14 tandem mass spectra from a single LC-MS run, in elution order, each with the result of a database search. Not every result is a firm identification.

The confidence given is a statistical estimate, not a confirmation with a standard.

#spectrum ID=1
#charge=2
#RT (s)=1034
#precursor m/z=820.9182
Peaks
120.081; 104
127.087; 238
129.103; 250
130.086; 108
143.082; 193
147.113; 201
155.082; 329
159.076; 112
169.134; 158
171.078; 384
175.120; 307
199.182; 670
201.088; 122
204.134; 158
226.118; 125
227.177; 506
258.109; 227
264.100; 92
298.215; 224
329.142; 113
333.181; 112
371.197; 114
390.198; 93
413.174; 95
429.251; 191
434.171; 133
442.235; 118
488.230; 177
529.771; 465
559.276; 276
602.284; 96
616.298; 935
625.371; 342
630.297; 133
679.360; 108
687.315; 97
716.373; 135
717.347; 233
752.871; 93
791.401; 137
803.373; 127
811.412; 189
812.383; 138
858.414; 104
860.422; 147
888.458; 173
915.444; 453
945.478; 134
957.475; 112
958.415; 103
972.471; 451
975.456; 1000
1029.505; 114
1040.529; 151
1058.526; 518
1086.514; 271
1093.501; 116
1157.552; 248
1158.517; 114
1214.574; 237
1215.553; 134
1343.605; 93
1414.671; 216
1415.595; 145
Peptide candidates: {"IIAEGANGPTTPE[Carbamidomethyl]ADK": 0.55, "IIAEGANGPTTPEAD[Carbamidomethyl]K": 0.20}
Neutral mass: 1639.822 Da
Labelled peaks (top candidate):
y1-H2O	129.10
y1-NH3	130.09
y1	147.11
a2	199.18
b2	227.18
int(AEG)	258.11
b3	298.22
y3	333.18
int(IAEG)	371.20
y5	616.30
y6	717.35
y8	915.44
y9	972.47
y10	1086.51
y11	1157.55
y12	1214.57

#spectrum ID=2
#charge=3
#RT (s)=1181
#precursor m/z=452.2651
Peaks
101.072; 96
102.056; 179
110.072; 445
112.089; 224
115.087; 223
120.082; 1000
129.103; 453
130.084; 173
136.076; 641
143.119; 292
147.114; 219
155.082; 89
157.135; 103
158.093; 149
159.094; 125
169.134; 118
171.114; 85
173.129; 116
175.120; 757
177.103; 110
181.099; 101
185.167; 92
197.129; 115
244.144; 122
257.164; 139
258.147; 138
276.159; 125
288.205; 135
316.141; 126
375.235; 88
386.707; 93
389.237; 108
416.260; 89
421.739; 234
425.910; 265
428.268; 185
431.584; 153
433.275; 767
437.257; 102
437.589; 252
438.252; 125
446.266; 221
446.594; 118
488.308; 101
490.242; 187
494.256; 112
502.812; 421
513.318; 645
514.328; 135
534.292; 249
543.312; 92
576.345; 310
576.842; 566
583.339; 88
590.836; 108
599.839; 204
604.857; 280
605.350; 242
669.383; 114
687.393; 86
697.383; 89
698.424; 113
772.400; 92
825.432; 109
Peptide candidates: {"[Formyl]-TGFRPVRPQIR": 0.55}
Neutral mass: 1353.773 Da
Labelled peaks:
immonium Q	101.07
a1	102.06
immonium R-NH3	112.09
immonium F	120.08
y1-NH3	158.09
int(PV-CO)	169.13
y1	175.12
int(PV)	197.13
y4^2	257.16
y2	288.21
y3	416.26
b7^2	421.74
y7^2	433.28
p-H2O^3	446.27
p-NH3^3	446.59
b4	490.24
y8-NH3^2	502.81
y4	513.32
b9^2	534.29
y9-NH3^2	576.35
b10^2	590.84
y10-NH3^2	604.86
b7-NH3	825.43

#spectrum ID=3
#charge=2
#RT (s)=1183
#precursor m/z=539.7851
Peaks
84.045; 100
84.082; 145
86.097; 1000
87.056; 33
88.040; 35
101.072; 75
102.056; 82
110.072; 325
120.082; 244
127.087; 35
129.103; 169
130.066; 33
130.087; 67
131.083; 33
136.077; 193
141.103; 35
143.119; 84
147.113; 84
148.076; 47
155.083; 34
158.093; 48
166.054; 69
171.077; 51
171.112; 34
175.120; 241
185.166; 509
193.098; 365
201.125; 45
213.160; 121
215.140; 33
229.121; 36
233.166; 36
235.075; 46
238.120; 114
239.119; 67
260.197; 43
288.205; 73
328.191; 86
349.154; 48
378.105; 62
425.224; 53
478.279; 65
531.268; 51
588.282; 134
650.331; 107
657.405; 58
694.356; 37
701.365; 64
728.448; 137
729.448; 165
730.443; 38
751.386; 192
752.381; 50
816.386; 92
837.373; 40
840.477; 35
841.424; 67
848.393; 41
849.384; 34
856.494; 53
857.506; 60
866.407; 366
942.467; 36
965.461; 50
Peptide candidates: {"LVDTGDK[Formyl]FR": 0.90}
Explained intensity: 46%
Protein: Spectrin beta chain, non-erythrocytic 1 (SPTBN1, Q01082)
Location: 1907-1915
Protein's organism: Homo sapiens
Neutral mass: 1077.556 Da
Order not shown by the fragments: G5-D6, K7-F8
Labelled peaks:
immonium L/I	86.10
immonium D	88.04
immonium F	120.08
y1-NH3	158.09
y1	175.12
a2	185.17
b2	213.16
b3	328.19
y3	478.28
p-NH3^2	531.27
y5	650.33
y6	751.39
y7-H2O	848.39
y7-NH3	849.38
y7	866.41
y8	965.46

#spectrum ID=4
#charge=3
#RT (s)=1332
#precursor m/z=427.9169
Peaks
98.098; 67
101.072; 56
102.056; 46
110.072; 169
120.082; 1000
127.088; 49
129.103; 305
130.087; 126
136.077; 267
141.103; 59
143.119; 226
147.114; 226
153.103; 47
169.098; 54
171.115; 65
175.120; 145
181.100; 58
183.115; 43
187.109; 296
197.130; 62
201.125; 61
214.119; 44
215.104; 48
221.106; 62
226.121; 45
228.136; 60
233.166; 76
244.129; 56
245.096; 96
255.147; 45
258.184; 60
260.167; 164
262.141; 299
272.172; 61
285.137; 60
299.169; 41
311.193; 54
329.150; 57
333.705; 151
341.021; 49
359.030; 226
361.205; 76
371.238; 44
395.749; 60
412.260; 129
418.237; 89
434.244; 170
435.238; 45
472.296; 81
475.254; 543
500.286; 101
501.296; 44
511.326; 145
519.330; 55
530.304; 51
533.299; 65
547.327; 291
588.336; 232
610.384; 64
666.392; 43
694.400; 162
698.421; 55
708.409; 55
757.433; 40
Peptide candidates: {"YK[Methyl]QIFLGGVDK": 0.85}
Explained intensity: 61%
Neutral mass: 1280.729 Da
Order not shown by the fragments: Y1-Q3
Labelled peaks:
immonium Q	101.07
immonium F	120.08
y1-H2O	129.10
y1-NH3	130.09
immonium Y	136.08
int(LG-CO)	143.12
y1	147.11
int(LG)	171.12
int(VD-CO)	187.11
int(GGV)	214.12
int(VD)	215.10
int(LGG)	228.14
y2-H2O	244.13
y2	262.14
int(GGVD)	329.15
y3	361.21
y4	418.24
b3	434.24
y5	475.25
a4	519.33
b4-NH3	530.30
b4	547.33
y6	588.34
b5	694.40

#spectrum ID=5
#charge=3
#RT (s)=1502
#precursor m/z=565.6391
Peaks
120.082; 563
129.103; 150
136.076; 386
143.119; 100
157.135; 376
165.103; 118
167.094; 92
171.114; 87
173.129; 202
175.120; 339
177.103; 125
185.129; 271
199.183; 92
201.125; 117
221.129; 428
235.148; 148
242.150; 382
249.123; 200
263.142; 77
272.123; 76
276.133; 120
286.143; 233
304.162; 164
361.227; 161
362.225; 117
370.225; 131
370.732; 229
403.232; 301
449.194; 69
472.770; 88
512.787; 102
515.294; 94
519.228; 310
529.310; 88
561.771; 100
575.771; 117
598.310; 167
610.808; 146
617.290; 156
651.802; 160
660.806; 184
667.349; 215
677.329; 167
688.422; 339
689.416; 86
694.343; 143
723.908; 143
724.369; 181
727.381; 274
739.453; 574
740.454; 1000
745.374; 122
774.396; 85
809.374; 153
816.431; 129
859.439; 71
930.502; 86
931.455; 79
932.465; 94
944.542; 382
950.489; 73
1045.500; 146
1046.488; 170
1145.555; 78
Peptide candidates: {"TFIIGELH[Carbamidomethyl]PDDRPK": 0.35}
Neutral mass: 1693.895 Da
Labelled peaks:
immonium F	120.08
y1-H2O	129.10
a2	221.13
b2	249.12
y4	515.29
y10^2	610.81
y11^2	667.35
y6	727.38
y9-H2O	1145.56

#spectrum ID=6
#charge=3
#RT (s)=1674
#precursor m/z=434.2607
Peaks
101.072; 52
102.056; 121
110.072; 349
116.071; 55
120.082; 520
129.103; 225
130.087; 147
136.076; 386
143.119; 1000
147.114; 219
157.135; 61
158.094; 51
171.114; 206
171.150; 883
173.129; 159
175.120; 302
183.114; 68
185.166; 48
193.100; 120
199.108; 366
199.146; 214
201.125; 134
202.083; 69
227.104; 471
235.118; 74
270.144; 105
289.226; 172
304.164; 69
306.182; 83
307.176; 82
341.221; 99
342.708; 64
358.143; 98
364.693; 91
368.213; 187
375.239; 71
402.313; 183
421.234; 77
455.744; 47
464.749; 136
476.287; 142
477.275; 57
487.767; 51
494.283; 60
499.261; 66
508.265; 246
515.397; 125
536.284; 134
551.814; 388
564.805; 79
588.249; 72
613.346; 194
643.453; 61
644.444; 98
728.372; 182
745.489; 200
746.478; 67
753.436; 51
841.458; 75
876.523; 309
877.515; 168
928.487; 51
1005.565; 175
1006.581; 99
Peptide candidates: {"VVPEMTEILK[Methyl]K": 0.90}
Explained intensity: 34%
Protein: Electron transfer flavoprotein subunit alpha, mitochondrial (ETFA, P13804)
Location: 322-332
Protein's organism: Homo sapiens
Neutral mass: 1299.760 Da
Order not shown by the fragments: none
Labelled peaks:
immonium E	102.06
y1-H2O	129.10
y1-NH3	130.09
y1	147.11
a2	171.15
b2	199.15
y2	289.23
y9^3	368.21
y3	402.31
y8-H2O^2	494.28
y4	515.40
y9^2	551.81
y5	644.44
y6	745.49
y7	876.52
y8	1005.57

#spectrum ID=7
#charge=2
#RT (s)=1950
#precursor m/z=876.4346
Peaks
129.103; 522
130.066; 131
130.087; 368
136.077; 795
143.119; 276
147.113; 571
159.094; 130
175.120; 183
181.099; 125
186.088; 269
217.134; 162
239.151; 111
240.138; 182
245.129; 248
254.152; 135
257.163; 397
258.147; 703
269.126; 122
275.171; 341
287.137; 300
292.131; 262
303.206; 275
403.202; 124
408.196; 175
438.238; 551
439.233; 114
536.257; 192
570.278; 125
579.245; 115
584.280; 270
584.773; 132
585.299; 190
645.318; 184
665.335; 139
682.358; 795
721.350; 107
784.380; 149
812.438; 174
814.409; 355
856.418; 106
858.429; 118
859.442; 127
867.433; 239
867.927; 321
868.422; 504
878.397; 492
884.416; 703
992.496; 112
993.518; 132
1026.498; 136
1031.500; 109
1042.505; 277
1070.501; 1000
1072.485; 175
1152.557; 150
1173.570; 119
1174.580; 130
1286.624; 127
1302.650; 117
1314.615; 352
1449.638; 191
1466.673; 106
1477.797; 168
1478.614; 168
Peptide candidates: {"ANTYEK[Methyl]YWPFYQK": 0.85}
Explained intensity: 67%
Protein: Glycine amidinotransferase, mitochondrial (GATM, P50440)
Location: 97-109
Protein's organism: Homo sapiens
Neutral mass: 1750.855 Da
Order not shown by the fragments: A1-N2
Labelled peaks:
y1-H2O	129.10
y1-NH3	130.09
immonium Y	136.08
y1	147.11
immonium W	159.09
b2	186.09
int(PF-CO)	217.13
int(PF)	245.13
y2-H2O	257.16
y2-NH3	258.15
b3-H2O	269.13
y2	275.17
b3	287.14
int(YQ)	292.13
y3	438.24
b5	579.25
b9^2	584.28
y4	585.30
y5-NH3	665.34
y5	682.36
b6	721.35
a7	856.42
p-H2O^2	867.43
p-NH3^2	867.93
y6	868.42
b7	884.42
y7	1031.50
a8	1042.51
b8	1070.50
a10	1286.62
y9	1302.65
b10	1314.62

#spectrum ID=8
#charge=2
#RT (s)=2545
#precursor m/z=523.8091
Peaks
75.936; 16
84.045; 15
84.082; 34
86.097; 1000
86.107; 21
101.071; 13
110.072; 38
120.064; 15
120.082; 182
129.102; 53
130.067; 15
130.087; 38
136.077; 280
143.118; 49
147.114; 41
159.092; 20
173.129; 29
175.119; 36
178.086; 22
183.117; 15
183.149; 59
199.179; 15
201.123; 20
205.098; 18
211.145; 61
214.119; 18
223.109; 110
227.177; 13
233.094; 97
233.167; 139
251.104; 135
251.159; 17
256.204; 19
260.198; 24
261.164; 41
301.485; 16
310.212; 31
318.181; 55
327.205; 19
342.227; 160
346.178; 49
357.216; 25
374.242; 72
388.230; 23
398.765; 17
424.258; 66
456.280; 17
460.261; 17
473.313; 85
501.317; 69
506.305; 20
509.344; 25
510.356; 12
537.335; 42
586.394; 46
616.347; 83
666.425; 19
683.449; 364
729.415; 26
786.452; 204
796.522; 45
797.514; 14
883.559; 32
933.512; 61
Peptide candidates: {"IFGLDIK[Formyl]GR": 0.90}
Explained intensity: 45%
Protein: Mitochondrial amidoxime reducing component 2 (MTARC2, Q969Z3)
Location: 150-158
Protein's organism: Homo sapiens
Neutral mass: 1045.604 Da
Order not shown by the fragments: K7-G8
Labelled peaks:
immonium L/I	86.10
immonium F	120.08
y1	175.12
int(FG)	205.10
int(K[Formyl]G)	214.12
a2	233.17
y4^2	251.16
b2	261.16
b3	318.18
int(IK[Formyl]G)	327.21
y3	388.23
y4	501.32
y5	616.35
y6	729.42
y7	786.45
y8	933.51

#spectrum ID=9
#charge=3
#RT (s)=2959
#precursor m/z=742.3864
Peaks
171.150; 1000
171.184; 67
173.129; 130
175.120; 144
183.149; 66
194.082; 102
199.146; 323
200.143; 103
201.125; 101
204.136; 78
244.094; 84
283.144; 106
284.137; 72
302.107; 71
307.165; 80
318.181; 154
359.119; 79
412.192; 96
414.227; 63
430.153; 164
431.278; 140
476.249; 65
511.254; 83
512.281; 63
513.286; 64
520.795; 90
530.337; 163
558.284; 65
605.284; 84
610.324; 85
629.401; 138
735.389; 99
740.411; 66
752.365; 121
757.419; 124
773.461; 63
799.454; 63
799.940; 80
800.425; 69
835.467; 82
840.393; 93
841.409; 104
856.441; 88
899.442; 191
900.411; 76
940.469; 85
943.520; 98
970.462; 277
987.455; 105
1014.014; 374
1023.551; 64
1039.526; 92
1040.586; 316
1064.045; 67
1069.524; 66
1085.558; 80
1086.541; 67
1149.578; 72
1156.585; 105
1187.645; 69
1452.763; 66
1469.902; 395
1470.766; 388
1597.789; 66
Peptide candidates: no reliable match
Neutral mass: 2224.137 Da

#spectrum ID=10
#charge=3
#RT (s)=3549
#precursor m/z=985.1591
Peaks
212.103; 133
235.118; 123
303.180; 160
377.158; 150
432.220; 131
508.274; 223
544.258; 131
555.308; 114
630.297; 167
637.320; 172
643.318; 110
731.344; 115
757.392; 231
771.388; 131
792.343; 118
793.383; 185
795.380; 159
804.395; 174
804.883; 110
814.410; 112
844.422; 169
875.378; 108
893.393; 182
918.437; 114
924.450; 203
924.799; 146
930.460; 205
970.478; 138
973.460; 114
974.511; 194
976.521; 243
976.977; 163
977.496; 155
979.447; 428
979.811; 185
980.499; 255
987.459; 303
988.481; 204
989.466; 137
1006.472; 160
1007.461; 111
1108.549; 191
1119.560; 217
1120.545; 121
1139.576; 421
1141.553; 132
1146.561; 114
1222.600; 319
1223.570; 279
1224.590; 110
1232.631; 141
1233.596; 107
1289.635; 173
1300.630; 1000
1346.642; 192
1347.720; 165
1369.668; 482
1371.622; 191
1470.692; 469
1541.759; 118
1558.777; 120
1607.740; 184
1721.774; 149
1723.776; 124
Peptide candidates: {"[Formyl]-HPNGTQETILLNHTFNETQIEWFR": 0.55, "HPNGT[Formyl]QETILLNHTFNETQIEWFR": 0.05}
Neutral mass: 2952.455 Da
Labelled peaks (top candidate):
a2	235.12
b3	377.16
y3	508.27
y4	637.32
b7	792.34
y12-H2O^2	795.38
y12^2	804.40
b8-H2O	875.38
b8	893.39
y15^2	974.51
b17-NH3^2	979.45
b9	1006.47
y8	1108.55
b10	1119.56
y9	1222.60
b21^2	1223.57
b11	1232.63
y10	1369.67
y11	1470.69
y12	1607.74
y13	1721.77

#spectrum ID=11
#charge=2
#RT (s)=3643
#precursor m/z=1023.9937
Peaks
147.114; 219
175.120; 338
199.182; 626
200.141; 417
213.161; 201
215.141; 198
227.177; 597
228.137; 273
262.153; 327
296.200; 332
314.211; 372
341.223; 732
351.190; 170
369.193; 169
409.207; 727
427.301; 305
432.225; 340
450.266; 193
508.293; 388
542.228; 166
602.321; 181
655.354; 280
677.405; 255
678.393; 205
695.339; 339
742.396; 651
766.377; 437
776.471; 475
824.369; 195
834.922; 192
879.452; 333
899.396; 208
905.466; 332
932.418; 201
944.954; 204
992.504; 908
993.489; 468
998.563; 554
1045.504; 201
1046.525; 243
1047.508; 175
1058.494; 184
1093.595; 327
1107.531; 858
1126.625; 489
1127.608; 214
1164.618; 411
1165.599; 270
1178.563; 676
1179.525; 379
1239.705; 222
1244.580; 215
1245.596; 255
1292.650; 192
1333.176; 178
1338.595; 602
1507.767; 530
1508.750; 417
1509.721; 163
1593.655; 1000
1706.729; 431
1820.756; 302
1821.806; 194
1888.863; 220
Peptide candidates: {"LLNLD[Dehydrated]GTC[Carbamidomethyl]ADSYSFVFSR": 0.60, "LLNLDGT[Dehydrated]C[Carbamidomethyl]ADSYSFVFSR": 0.25}
Protein: Retinol-binding protein 4 (RBP4, P02753)
Location: 140-157
Protein's organism: Homo sapiens
Neutral mass: 2045.973 Da
Labelled peaks (top candidate):
y1	175.12
a2	199.18
b2	227.18
y2	262.15
b3	341.22
y4	508.29
y5	655.35
y6	742.40
y7	905.47
y8	992.50
y9	1107.53
y10	1178.56
y11	1338.60
y14	1593.66
y15	1706.73
y16	1820.76

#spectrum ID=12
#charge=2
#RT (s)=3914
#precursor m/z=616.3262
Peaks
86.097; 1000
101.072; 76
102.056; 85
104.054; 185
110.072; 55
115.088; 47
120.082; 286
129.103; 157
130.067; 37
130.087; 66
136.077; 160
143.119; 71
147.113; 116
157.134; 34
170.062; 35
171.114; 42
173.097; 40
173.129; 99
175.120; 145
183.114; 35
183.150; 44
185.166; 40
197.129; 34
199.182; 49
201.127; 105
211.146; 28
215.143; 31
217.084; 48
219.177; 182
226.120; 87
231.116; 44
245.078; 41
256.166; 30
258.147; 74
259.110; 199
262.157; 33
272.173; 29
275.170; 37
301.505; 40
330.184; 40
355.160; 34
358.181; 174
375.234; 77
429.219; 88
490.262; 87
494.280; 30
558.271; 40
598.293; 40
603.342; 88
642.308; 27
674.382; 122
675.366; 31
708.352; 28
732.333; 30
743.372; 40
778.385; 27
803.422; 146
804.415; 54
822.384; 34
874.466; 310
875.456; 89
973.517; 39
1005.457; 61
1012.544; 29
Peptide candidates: {"[Formyl]-VMVAEALDISR": 0.85}
Explained intensity: 52%
Protein: Succinate--CoA ligase [GDP-forming] subunit beta, mitochondrial (SUCLG2, Q96I99)
Location: 140-150
Protein's organism: Homo sapiens
Neutral mass: 1230.638 Da
Order not shown by the fragments: V1-M2, I9-S10
Labelled peaks:
immonium L/I	86.10
immonium E	102.06
immonium M	104.05
int(VA-CO)	143.12
int(VA)	171.11
y1	175.12
a2	231.12
b2	259.11
a3	330.18
b3	358.18
y3	375.23
b4	429.22
y4	490.26
y5	603.34
y6	674.38
y7	803.42
y8	874.47
y9	973.52

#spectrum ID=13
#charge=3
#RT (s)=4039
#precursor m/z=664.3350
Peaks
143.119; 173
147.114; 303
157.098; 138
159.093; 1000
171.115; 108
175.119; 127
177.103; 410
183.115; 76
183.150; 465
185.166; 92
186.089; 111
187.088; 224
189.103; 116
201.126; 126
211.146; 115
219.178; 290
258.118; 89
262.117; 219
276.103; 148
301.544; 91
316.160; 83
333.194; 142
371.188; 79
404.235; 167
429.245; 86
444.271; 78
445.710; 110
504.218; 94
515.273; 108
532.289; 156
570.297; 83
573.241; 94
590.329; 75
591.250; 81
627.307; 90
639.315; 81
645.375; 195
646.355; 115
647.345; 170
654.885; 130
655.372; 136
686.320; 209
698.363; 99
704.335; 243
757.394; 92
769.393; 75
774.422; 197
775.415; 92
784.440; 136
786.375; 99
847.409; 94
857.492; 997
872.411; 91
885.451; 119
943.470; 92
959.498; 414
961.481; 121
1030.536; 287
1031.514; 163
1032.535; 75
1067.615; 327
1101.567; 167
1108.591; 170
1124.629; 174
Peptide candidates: {"[Carbamyl]-TMLDSLWAAGQELQAWK": 0.75}
Neutral mass: 1989.983 Da
Labelled peaks:
y1	147.11
immonium W	159.09
b2	276.10
y2	333.19
y3	404.24
b4	504.22
y4-NH3	515.27
y4	532.29
b5-H2O	573.24
b5	591.25
y5	645.38
b6-H2O	686.32
b6	704.34
y6-NH3	757.39
y6	774.42
b7-H2O	872.41
y7-NH3	885.45
y8	959.50
y9	1030.54
y10	1101.57

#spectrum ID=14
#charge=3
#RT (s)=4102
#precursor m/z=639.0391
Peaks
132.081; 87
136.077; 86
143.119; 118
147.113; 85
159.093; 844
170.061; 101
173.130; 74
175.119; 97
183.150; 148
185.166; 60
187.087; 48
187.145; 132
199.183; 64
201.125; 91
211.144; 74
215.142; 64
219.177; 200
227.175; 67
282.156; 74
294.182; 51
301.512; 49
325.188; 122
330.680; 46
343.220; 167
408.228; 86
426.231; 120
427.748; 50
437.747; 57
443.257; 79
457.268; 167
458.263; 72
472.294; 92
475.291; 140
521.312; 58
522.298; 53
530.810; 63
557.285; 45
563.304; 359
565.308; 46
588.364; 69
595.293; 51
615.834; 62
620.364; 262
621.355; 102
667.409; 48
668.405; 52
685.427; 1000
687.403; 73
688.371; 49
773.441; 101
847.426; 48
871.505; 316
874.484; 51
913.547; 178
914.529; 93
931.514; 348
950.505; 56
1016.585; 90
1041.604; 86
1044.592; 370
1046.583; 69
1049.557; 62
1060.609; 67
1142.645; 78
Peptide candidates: {"K[Methyl]FIC[Carbamidomethyl]PLTGLWPINTLK": 0.90}
Explained intensity: 64%
Protein: Beta-2-glycoprotein 1 (APOH, P02749)
Location: 63-78
Protein's organism: Homo sapiens
Neutral mass: 1914.095 Da
Order not shown by the fragments: K1-C4, N13-L15
Labelled peaks:
y1	147.11
immonium W	159.09
int(PL-CO)	183.15
int(LT-CO)	187.15
int(PL)	211.14
int(LT)	215.14
b4^2	282.16
int(PIN)	325.19
b5^2	330.68
y6^2	343.22
y7-NH3^2	427.75
b7^2	437.75
y4-H2O	457.27
y4-NH3	458.26
y4	475.29
y9^2	521.31
b4	563.30
y5	588.36
b10^2	615.83
y6-H2O	667.41
y6-NH3	668.41
y6	685.43
b6	773.44
y7	871.51
b7	874.48
b8	931.51
y9	1041.60
b9	1044.59
y10	1142.65

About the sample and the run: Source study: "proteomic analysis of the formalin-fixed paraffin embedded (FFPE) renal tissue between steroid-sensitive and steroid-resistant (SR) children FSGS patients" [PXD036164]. The sample was prepared from Homo sapiens. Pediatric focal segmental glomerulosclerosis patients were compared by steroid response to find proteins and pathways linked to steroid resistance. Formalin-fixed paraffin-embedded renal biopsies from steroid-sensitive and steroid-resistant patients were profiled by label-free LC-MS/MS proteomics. Digestion of the proteins employed trypsin. Which instrument and fragmentation? Q Exactive HF and HCD.